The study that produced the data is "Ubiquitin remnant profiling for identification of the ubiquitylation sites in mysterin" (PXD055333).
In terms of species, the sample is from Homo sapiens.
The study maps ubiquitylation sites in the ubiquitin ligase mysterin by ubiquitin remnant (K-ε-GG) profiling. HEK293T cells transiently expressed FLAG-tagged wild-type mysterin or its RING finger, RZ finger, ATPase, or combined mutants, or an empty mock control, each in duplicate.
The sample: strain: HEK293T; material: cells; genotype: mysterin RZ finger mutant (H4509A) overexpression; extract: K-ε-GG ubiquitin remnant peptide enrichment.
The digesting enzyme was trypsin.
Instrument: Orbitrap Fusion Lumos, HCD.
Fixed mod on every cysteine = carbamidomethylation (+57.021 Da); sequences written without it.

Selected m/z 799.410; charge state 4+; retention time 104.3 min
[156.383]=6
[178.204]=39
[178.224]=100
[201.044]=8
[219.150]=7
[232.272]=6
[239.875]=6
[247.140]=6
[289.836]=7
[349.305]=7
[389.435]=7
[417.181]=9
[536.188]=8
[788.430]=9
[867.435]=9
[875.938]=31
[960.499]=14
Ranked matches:
- VFQPSPLASQFELPGDFFNLTAEEIK(gg)R | 0.60
Ion assignments: a2 (219.150); b2 (247.140); y5 (788.430); y14-NH3^2+ (867.435); y14^2+ (875.938); y7 (960.499)